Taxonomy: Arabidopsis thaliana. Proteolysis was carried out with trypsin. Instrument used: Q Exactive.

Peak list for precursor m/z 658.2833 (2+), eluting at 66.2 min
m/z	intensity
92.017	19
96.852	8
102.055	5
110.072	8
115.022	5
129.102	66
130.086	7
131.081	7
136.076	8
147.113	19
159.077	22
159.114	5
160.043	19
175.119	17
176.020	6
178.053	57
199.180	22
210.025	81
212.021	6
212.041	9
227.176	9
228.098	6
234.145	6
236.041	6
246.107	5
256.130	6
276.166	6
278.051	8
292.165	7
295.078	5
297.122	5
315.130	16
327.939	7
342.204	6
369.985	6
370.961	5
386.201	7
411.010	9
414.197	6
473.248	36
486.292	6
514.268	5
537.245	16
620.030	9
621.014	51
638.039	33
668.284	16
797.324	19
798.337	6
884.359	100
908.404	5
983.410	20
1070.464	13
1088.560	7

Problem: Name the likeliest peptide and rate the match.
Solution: TGSSVSEMMSGSR
Estimated probability: 0.99

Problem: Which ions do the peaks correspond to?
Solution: 102.055 [E immonium], 131.081 [a2+], 159.077 [b2+], 175.119 [y1+], 228.098 [b3-H2O+], 246.107 [b3+], 315.130 [b4-H2O+], 414.197 [b5-H2O+], 537.245 [y5+], 668.284 [y6+], 797.324 [y7+], 884.359 [y8+], 983.410 [y9+], 1070.464 [y10+]

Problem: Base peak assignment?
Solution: The peak at m/z 884.359 is y8+: the last 8 residues (SEMMSGSR), charge 1+.

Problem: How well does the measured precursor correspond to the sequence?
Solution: theoretical_mz=658.2845; error=-1.8 ppm.

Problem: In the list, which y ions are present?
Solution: y1, y5, y6, y7, y8, y9 and y10.